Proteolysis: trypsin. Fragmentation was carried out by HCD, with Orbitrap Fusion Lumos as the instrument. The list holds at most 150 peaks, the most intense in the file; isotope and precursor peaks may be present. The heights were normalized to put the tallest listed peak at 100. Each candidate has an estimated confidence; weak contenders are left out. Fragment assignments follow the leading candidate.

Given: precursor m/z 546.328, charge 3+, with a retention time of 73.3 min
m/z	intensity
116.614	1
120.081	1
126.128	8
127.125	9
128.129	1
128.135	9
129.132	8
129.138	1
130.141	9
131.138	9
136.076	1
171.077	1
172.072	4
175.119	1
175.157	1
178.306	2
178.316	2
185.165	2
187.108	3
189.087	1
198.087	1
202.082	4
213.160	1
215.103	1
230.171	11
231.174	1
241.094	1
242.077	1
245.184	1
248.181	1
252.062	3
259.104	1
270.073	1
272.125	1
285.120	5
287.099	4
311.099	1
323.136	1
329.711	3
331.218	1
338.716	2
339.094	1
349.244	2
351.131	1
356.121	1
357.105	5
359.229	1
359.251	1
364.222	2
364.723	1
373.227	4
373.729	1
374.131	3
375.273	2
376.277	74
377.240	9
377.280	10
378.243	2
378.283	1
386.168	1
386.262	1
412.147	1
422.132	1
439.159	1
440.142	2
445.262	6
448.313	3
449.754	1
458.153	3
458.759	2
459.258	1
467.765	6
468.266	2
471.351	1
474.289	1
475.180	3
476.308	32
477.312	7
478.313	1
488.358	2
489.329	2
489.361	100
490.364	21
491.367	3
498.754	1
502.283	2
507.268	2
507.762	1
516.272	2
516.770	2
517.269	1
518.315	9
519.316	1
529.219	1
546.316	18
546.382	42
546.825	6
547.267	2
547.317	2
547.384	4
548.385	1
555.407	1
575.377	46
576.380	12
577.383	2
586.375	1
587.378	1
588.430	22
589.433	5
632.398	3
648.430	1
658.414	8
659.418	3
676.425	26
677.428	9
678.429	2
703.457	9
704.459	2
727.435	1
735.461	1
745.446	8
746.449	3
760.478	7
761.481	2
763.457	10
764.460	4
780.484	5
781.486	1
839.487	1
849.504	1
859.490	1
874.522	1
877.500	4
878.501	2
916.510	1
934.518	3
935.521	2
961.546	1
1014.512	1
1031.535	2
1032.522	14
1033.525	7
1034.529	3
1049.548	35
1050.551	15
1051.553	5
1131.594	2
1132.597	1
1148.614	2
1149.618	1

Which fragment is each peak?
120.081 immonium F, 126.128 reporter, 127.125 reporter, 128.129 reporter, 128.135 reporter, 129.132 reporter, 129.138 reporter, 130.141 reporter, 131.138 reporter, 171.077 int TS-H2O, 172.072 int NG, 185.165 int VL-CO, 187.108 int DV-CO, 189.087 int TS, 202.082 int SN, 213.160 int VL, 215.103 int DV, 230.171 tag ion, 231.174 tag ion+i, 241.094 int SNG-H2O, 245.184 y2²⁺, 259.104 int SNG, 272.125 int GDV, 287.099 int NGD, 349.244 a1, 359.251 y1-NH3, 374.131 int SNGD, 376.277 y1, 377.240 b1, 377.280 y1+i, 378.243 b1+i, 378.283 y1+2i, 386.168 int NGDV, 448.313 a2, 471.351 y2-H2O, 476.308 b2, 477.312 b2+i, 478.313 b2+2i, 489.361 y2, 490.364 y2+i, 491.367 y2+2i, 575.377 b3, 576.380 b3+i, 577.383 b3+2i, 588.430 y3, 589.433 y3+i, 648.430 a4, 658.414 b4-H2O, 659.418 b4-H2O+i, 676.425 b4, 677.428 b4+i, 678.429 b4+2i, 703.457 y4, 704.459 y4+i, 735.461 a5, 745.446 b5-H2O, 746.449 b5-H2O+i, 760.478 y5, 761.481 y5+i, 763.457 b5, 764.460 b5+i, 849.504 a6, 859.490 b6-H2O, 874.522 y6, 877.500 b6, 878.501 b6+i, 916.510 b7-H2O, 934.518 b7, 935.521 b7+i, 961.546 y7, 1031.535 b8-H2O, 1032.522 b8-NH3, 1033.525 b8-NH3+i, 1034.529 b8-NH3+2i, 1049.548 b8, 1050.551 b8+i, 1051.553 b8+2i, 1131.594 b9-NH3, 1132.597 b9-NH3+i, 1148.614 b9, 1149.618 b9+i

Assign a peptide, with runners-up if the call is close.
(+229.16)-FVVTSNGDVLK(+229.16)
Confidence: almost certain, 99%

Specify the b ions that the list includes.
b1, b2, b3, b4, b5, b6, b7, b8 and b9.

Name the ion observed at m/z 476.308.
It is b2 at m/z 476.308: the first 2 residues (FV), charge 1+.